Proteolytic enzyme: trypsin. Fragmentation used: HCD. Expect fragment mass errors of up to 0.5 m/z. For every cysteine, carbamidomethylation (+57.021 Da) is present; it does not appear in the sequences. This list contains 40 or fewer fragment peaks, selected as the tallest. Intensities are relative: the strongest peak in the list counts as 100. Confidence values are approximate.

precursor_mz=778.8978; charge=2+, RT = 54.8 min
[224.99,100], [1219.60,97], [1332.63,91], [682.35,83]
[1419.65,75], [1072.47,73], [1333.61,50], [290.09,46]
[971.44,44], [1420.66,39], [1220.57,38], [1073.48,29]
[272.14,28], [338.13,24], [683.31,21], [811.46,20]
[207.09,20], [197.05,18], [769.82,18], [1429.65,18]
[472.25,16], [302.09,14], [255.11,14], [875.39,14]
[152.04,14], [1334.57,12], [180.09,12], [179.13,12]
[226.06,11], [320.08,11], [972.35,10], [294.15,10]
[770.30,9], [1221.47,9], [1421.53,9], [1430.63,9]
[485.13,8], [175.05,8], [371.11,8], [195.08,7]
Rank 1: HSLFTCEPITVPR (prob. 0.99)
Monoisotopic mass: 1555.7817 Da; Share of listed intensity explained: 83%; Measured neutral mass: 1555.781 Da; Peptide ends: one end was not made by the enzyme
Ions assigned: b2 at 224.99, y10 at 1219.60, y11 at 1332.63, y6 at 682.35, y12 at 1419.65, y9 at 1072.47, y11 13C at 1333.61, y8 at 971.44, y12 13C at 1420.66, y10 13C at 1220.57, y9 13C at 1073.48, y2 at 272.14, b3 at 338.13, y6 13C at 683.31, y7 at 811.46, b2-H2O at 207.09, a2 at 197.05, precursor-H2O 2+ at 769.82, y4 at 472.25, y2-NH3 at 255.11, b7 at 875.39, b3-H2O at 320.08, b4 at 485.13, y1 at 175.05, y3 at 371.11